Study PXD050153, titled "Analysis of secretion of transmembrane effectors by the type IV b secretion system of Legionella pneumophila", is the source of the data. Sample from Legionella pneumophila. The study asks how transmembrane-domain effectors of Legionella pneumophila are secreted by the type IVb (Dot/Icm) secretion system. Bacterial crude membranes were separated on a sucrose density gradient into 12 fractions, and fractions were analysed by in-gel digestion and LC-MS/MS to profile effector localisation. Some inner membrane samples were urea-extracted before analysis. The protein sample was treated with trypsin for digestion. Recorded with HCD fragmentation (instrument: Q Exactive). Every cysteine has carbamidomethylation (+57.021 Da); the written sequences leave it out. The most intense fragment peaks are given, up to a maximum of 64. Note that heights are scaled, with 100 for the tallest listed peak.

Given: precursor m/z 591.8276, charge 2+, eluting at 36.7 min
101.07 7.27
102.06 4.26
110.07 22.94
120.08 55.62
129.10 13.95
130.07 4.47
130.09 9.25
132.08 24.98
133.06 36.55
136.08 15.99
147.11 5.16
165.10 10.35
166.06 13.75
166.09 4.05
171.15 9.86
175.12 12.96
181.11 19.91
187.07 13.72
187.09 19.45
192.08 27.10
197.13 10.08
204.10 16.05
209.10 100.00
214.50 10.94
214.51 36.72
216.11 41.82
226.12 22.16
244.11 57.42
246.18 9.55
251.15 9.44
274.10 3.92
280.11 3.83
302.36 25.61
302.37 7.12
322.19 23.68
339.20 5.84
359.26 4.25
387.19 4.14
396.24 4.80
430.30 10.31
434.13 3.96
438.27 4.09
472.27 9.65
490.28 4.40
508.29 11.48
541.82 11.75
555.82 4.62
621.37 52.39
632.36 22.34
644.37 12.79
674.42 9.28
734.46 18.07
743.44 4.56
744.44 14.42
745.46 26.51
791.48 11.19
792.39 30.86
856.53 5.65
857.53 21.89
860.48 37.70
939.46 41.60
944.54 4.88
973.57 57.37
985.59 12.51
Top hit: HGLSLLLGSTAN 98%
PTMs: none | Error: +0.2 ppm | Share of listed intensity explained: 16% | Bond coverage: 6 of 11 | Precursor neutral mass: 1181.641 Da | Peptide ends: one end was not made by the enzyme | Order taken from the database: H1-L5, S9-T10
Assigned peaks:
110.07 imm H
133.06 y1
187.07 y2-NH3
204.10 y2
396.24 b8^2
508.29 b5
621.37 b6
734.46 b7
791.48 b8